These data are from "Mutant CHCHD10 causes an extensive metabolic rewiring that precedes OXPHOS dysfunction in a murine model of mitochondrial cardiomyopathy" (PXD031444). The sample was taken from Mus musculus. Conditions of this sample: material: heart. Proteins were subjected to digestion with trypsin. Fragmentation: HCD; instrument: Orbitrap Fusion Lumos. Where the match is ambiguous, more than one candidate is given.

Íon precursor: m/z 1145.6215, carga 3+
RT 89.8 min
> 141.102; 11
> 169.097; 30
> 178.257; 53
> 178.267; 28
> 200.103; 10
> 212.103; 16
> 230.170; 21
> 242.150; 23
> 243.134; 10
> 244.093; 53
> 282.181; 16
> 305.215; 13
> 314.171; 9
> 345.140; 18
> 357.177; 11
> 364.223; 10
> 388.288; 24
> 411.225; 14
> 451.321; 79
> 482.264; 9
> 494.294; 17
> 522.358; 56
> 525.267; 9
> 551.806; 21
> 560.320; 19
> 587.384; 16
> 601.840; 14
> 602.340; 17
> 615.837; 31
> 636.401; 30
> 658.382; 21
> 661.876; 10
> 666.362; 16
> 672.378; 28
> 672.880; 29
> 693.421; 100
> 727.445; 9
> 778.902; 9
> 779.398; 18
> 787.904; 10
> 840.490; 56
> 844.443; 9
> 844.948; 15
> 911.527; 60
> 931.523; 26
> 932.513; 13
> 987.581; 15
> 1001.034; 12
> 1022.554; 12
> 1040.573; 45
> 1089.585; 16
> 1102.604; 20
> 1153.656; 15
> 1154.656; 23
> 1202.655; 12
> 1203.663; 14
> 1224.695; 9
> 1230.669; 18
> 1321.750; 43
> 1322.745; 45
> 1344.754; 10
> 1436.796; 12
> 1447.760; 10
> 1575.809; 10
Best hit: DQTPGK[+304.2071]GTLEDQIIQANPALEAFGNAK[+304.2071] - very strong
Formula: C138[13C]14H246N36[15N]4O49
Calculated mass: 3433.8338 Da
Precursor mass error: +2.6 ppm
Intensity explained: 66%
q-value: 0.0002
Source protein: Myosin-7 (Myh7, Q91Z83)
Position in protein: 208-234
Organism: Mus musculus
Peak labels:
int. PA-CO: 141.102
int. PA: 169.097
int. QA: 200.103
int. NP: 212.103
int. QI: 242.150
int. LE: 243.134
b2: 244.093
int. PAL: 282.181
intact tag: 305.215
int. ALE: 314.171
b3: 345.140
int. DQI: 357.177
int. PALE: 411.225
y1: 451.321
int. PALEA: 482.264
y2: 522.358
int. PGK[+304.2071]: 587.384
b9++: 601.840
b9++ 13C: 602.340
y3: 636.401
b10++: 666.362
y4: 693.421
b12-H2O++: 778.902
b12-NH3++: 779.398
b12++: 787.904
y5: 840.490
b13++: 844.443
b13++ 13C: 844.948
y6: 911.527
b6: 931.523
y7-H2O: 1022.554
y7: 1040.573
b8: 1089.585
y8: 1153.656
y9: 1224.695
y10: 1321.750
y10 13C: 1322.745